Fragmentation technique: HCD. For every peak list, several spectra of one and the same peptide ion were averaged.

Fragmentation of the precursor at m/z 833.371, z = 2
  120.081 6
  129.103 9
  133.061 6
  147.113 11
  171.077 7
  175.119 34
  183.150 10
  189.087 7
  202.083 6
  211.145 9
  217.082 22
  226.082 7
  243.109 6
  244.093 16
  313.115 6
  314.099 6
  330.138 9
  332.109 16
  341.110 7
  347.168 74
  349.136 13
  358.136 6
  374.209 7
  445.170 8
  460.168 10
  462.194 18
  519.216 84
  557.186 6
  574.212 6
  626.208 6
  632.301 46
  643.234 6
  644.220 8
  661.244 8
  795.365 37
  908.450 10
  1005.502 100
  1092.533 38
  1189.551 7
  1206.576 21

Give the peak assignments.
- y1, 175.119
- y3, 347.168
- y4, 462.194
- y5, 519.216
- y6, 632.301
- y7, 795.365
- y8, 908.450
- y9, 1005.502
- y10, 1092.533
- y11, 1206.576
- b2, 217.082
- b3, 332.109
- b4, 460.168
- b5, 574.212
- b6, 661.244
- y3-NH3, 330.138
- y4-NH3, 445.170
- y11-NH3, 1189.551
- b3-H2O, 314.099
- b5-NH3, 557.186
- b6-H2O, 643.234
- b6-NH3, 644.220
- a2, 189.087
- internal PL-CO, 183.150
- internal NS, 202.083
- internal PL, 211.145
- internal QN, 243.109
- internal DQ, 244.093
- internal DQN, 358.136
- internal PLY, 374.209

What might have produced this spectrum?
TDDQNSPLYIGN[Deamidated]GDR
Reliability: 0.99

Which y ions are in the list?
y1, y3, y4, y5, y6, y7, y8, y9, y10 and y11.

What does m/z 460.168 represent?
Assignment for m/z 460.168: b4, i.e. the first 4 residues (TDDQ), charge 1+.

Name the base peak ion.
The m/z 1005.502 peak is y9, meaning the last 9 residues (PLYIGNGDR), charge 1+.

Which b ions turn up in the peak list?
b2, b3, b4, b5 and b6.